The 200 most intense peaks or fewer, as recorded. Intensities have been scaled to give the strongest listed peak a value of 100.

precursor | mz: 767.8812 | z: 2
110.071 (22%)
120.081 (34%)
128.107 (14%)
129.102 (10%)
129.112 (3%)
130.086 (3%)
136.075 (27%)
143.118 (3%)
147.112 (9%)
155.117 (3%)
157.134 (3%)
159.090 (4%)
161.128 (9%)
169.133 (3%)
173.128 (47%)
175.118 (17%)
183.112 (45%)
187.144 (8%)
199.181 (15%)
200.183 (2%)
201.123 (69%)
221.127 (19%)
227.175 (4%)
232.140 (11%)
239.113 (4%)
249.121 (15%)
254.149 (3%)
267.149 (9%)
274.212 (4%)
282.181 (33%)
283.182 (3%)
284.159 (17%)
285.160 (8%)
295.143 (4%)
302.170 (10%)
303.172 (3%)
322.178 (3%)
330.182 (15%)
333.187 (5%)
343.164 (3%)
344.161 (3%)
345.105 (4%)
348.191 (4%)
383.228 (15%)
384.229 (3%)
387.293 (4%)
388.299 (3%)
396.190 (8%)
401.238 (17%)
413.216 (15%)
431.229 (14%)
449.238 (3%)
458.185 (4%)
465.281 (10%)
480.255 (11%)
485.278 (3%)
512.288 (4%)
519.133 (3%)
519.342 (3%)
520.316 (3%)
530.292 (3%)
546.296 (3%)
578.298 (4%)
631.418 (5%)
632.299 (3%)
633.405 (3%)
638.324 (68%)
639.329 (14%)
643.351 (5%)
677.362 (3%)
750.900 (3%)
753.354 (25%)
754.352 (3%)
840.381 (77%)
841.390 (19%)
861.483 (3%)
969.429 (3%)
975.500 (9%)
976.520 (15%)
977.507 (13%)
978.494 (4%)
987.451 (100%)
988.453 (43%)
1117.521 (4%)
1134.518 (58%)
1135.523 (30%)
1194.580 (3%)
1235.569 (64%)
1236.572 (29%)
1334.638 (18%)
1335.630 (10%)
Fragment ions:
y1: 175.118
y2: 232.140
y3: 333.187
y4: 480.255
y6: 638.324
y7: 753.354
y8: 840.381
y9: 987.451
y10: 1134.518
y11: 1235.569
y12: 1334.638
b2: 201.123
b4: 401.238
b2-H2O: 183.112
b3-H2O: 282.181
b4-H2O: 383.228
b5-H2O: 530.292
b6-H2O: 677.362
a2: 173.128
internal TF-CO: 221.127
internal TF: 249.121
internal FF-CO: 267.149
internal TVT-H2O: 284.159
internal FF: 295.143
internal TVT: 302.170
internal VTF-H2O: 330.182
internal VTF: 348.191
internal TFF: 396.190
internal TVTF: 449.238
immonium F: 120.081
immonium R: 129.112
b3-H2O isotope: 283.182
internal TVT isotope: 303.172
b4-H2O isotope: 384.229
y6 isotope: 639.329
y7 isotope: 754.352
y8 isotope: 841.390
y9 isotope: 988.453
y10 isotope: 1135.523
y11 isotope: 1236.572
y12 isotope: 1335.630
Best hit: VTVTFFSDGTFTGR (prob. 99%)
Formula: C70H103N17O22
Bond coverage: 11 of 13
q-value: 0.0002
Neutral mass: 1533.748 Da
Stretches of unproven order: V1-T2, G9-T10

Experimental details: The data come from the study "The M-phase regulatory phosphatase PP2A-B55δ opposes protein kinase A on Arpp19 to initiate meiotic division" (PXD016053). Organism(s): Xenopus laevis. Digestion protease: trypsin. Source instrument: Q Exactive Plus.